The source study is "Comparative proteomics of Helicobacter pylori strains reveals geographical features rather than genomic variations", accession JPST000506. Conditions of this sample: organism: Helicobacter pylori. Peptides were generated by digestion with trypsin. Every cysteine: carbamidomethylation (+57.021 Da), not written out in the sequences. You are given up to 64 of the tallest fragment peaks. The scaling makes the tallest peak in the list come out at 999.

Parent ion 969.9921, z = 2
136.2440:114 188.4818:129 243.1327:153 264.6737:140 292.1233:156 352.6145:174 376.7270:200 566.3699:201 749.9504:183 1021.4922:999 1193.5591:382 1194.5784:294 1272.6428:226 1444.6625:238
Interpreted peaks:
1021.4922,y8
1193.5591,y10 +TA
243.1327,b2 +EL
Call: ELLSGFVTAPQIFCSNR
Match probability: 60%
Alternative assignments: something else, probability 40%
Observed mass: 1937.970 Da